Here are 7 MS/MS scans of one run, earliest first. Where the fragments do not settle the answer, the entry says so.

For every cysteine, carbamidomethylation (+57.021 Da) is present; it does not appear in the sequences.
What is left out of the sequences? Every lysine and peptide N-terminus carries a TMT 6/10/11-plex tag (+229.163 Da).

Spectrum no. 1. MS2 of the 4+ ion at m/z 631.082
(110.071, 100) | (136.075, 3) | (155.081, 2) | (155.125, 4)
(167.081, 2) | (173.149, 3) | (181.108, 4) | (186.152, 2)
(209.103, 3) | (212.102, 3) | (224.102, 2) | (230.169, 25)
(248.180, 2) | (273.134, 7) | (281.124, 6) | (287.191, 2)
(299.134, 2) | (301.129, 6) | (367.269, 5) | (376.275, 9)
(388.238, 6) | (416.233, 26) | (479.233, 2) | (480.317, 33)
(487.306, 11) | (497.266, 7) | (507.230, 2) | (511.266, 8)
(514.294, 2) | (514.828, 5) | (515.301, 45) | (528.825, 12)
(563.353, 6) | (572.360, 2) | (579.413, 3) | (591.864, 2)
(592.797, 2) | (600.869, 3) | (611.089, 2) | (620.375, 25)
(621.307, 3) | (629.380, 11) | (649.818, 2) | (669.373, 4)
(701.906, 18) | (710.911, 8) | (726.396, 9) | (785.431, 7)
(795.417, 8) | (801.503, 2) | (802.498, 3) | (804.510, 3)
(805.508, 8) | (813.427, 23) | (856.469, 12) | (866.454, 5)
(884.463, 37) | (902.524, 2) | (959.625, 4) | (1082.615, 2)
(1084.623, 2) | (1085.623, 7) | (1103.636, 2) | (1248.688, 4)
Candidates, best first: {"GEVPGGSAHYGGPS[Phospho]PEKK": "99%"}
Calculated monoisotopic mass: 2520.2982 Da; Cleavages seen: 14 of 17; From protein: ATP-dependent DNA helicase Q5 (RECQL5, O94762); Organism: Homo sapiens
Fragment matches:
110.071: imm H
136.075: imm Y
155.081: int(PG)
181.108: int(AH-28)
209.103: int(AH)
212.102: int(PGG)
230.169: intact tag
273.134: int(HY-28)
287.191: b1
299.134: int(PGGS)
301.129: int(HY)
367.269: y2^2
376.275: y1
388.238: a2
416.233: b2
480.317: y4^2
487.306: a3
507.230: int(PGGSAH)
511.266: b9^2
514.828: y5-98^2
515.301: b3
563.353: y6-98^2
591.864: y7-98^2
592.797: b10^2
620.375: y8-98^2
621.307: b11^2
649.818: b12^2
669.373: b5
701.906: y9-98^2
726.396: b6
785.431: a7
795.417: b7-18
813.427: b7
856.469: a8
866.454: b8-18
884.463: b8
959.625: y4

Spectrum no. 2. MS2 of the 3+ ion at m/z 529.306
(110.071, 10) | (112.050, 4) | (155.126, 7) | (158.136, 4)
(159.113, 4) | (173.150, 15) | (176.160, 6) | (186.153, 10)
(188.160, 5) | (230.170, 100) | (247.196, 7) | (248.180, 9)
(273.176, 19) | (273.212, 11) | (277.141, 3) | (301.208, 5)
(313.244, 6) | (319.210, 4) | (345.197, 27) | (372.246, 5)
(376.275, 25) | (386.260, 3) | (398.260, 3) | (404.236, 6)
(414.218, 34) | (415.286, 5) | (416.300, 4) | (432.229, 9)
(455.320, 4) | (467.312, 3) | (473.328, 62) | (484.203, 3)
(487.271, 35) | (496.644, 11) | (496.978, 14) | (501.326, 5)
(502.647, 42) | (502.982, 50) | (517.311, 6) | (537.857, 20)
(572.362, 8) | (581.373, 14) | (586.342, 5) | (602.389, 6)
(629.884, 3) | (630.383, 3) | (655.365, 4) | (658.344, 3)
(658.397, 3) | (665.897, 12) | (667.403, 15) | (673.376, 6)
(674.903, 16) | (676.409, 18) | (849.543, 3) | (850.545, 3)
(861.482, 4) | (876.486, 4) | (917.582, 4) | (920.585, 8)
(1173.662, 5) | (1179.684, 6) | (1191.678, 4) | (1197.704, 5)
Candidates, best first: {"DS[Phospho]PFKPK": "99%"}
Calculated monoisotopic mass: 1584.8885 Da; Cleavages seen: 4 of 6; From protein: Retinoblastoma-binding protein 5 (RBBP5, Q15291); Organism: Homo sapiens
Fragment matches:
230.170: intact tag
345.197: b1
376.275: y1
414.218: b2-98
455.320: y2-18
473.328: y2
484.203: a2
496.644: parent-98^3
496.978: parent-98^3+i
537.857: y5^2
572.362: y6-98^2
602.389: int(PFK)
658.344: b4-98

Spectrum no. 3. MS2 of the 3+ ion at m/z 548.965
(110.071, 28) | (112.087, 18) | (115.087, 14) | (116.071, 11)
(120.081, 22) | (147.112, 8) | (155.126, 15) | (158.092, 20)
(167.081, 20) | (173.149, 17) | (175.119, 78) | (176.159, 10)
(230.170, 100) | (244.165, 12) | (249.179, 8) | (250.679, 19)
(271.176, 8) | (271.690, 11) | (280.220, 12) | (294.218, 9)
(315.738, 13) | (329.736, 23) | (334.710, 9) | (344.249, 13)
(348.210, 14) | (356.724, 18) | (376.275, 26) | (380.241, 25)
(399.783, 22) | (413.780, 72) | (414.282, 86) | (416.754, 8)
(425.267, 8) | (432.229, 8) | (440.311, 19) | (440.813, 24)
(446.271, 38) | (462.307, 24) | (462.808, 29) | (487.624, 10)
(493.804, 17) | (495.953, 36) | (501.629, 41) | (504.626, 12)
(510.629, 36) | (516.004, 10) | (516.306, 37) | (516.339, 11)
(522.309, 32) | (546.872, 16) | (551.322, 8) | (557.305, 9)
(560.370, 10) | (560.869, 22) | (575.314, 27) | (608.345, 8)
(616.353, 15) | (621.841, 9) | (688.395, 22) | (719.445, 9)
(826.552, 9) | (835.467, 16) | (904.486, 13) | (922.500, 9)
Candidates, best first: {"RRTS[Phospho]FLEGTLR": "60%", "RRT[Phospho]SFLEGTLR": "35%"}
From protein: Unconventional myosin-X (MYO10, Q9HD67); Organism: Homo sapiens
Fragment matches for the leading candidate:
112.087: imm R-17
120.081: imm F
158.092: y1-17
175.119: y1
230.170: intact tag
271.176: y2-17
271.690: b2^2
356.724: b4-98^2
446.271: y4
516.306: parent-98^3
551.322: b7-98^2
557.305: y5-18
575.314: y5
688.395: y6
835.467: y7
904.486: y8-98

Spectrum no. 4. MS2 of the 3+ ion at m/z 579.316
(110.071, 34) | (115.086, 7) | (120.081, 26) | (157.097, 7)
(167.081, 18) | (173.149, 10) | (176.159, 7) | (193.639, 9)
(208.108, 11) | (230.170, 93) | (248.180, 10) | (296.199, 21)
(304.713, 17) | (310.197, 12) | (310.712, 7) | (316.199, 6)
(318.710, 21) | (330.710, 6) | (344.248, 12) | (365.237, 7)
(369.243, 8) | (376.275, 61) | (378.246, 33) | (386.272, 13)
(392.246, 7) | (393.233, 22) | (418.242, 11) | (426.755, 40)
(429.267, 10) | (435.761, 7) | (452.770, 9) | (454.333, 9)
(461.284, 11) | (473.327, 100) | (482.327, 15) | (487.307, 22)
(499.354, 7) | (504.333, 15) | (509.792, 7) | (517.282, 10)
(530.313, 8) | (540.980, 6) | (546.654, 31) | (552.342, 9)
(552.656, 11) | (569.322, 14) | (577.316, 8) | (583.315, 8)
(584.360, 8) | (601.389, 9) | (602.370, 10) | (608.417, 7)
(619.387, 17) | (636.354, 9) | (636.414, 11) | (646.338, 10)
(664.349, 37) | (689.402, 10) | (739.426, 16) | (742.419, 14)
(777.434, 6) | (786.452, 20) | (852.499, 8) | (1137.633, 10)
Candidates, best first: {"RIHFS[Phospho]PSEPK": "99%"}
Calculated monoisotopic mass: 1734.9224 Da; Cleavages seen: 9 of 9; From protein: Abnormal spindle-like microcephaly-associated protein (ASPM, Q8IZT6); Organism: Homo sapiens
Fragment matches:
110.071: imm H
120.081: imm F
193.639: b1^2
230.170: intact tag
310.197: b3-17^2
318.710: b3^2
376.275: y1
386.272: b1
392.246: b4^2
426.755: b5-98^2
473.327: y2
482.327: b2-17
499.354: b2
546.654: parent-98^3
583.315: b8-98^2
584.360: y3-18
602.370: y3
608.417: a3
619.387: b3-17
636.414: b3
689.402: y4
786.452: y5
852.499: b5-98

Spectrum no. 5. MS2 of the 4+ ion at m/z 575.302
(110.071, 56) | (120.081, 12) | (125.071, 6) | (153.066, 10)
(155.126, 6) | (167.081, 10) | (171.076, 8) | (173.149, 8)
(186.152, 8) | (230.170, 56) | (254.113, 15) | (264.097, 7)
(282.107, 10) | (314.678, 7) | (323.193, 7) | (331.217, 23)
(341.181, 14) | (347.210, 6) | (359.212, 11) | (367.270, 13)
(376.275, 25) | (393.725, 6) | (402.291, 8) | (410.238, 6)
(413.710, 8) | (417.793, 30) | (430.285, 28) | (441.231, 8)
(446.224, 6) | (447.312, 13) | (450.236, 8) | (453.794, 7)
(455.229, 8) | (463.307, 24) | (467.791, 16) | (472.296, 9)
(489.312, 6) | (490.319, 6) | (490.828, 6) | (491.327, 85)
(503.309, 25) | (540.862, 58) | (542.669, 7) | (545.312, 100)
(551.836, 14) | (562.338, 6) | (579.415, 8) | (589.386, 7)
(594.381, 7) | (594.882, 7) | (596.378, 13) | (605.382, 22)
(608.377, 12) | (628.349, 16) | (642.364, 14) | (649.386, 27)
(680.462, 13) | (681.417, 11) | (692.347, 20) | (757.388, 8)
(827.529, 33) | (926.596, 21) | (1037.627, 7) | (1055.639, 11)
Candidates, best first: {"TVDM[Oxidation]ES[Phospho]TEVFTKK": "70%", "TVDM[Oxidation]EST[Phospho]EVFTKK": "25%"}
From protein: Alpha-S2-casein (CSN1S2, P02663); Organism: Bos taurus
Fragment matches for the leading candidate:
120.081: imm F
230.170: intact tag
331.217: b1
367.270: y2^2
376.275: y1
402.291: a2
417.793: y3^2
430.285: b2
491.327: y4^2
540.862: y5^2
545.312: b3
596.378: y6-18^2
605.382: y6^2
628.349: b4-64
692.347: b4
757.388: b5-64

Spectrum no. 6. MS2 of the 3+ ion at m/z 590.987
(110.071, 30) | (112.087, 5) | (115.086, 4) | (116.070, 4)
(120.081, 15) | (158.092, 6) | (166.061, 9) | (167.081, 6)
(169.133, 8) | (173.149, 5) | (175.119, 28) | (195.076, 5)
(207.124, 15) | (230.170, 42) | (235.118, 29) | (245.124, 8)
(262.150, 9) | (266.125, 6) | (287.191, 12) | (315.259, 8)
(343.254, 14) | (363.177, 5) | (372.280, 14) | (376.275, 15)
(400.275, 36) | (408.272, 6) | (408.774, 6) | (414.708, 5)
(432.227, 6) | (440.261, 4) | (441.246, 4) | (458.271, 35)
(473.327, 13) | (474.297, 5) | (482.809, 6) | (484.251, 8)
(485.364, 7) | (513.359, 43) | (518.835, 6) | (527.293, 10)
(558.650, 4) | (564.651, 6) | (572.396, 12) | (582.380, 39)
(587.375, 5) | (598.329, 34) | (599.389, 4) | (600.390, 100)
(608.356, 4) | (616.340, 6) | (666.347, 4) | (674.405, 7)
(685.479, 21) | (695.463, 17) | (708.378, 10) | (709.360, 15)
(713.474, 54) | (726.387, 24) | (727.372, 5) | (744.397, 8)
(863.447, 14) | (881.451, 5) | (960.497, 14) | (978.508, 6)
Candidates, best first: {"GILSLPHQAS[Phospho]PVSR": "99%"}
Calculated monoisotopic mass: 1769.9392 Da; Cleavages seen: 9 of 13; From protein: E3 SUMO-protein ligase PIAS1 (PIAS1, O75925); Organism: Homo sapiens
Fragment matches:
110.071: imm H
112.087: imm R-17
158.092: y1-17
175.119: y1
207.124: int(PH-28)
230.170: intact tag
235.118: int(PH)
245.124: y2-17
262.150: y2
266.125: int(HQ)
287.191: b1
363.177: int(PHQ)
372.280: a2
400.275: b2
432.227: y8-98^2
440.261: y4-18
441.246: y4-17
458.271: y4
474.297: b7^2
485.364: a3
513.359: b3
527.293: y5-98
572.396: a4
582.380: b4-18
598.329: y6-98
600.390: b4
608.356: b10-98^2
685.479: a5
695.463: b5-18
713.474: b5
726.387: y7-98
863.447: y8-98
960.497: y9-98

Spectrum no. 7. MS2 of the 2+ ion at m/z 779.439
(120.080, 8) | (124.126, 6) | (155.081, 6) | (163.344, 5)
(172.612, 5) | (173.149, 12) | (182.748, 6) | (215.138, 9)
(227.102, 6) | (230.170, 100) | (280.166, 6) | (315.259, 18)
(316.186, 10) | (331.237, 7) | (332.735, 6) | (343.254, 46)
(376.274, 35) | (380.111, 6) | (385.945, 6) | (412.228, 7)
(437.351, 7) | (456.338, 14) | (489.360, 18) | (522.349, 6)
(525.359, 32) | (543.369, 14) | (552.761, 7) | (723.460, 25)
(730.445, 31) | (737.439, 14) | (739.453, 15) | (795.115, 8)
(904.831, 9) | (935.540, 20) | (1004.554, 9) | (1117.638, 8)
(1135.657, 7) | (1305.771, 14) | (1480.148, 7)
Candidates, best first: {"ILS[Phospho]PDSFIK": "99%"}
Calculated monoisotopic mass: 1556.8621 Da; Cleavages seen: 6 of 8; From protein: Abnormal spindle-like microcephaly-associated protein (ASPM, Q8IZT6); Organism: Homo sapiens
Fragment matches:
120.080: imm F
230.170: intact tag
315.259: a1
343.254: b1
376.274: y1
456.338: b2
489.360: y2
525.359: b3-98
723.460: y4
730.445: parent-98^2
737.439: b5-98
935.540: y6
1004.554: y7-98
1117.638: y8-98

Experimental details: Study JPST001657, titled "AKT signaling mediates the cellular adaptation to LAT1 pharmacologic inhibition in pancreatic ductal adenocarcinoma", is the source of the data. Sample source (organism): Homo sapiens. The proteins had been digested by trypsin. Run on Q Exactive.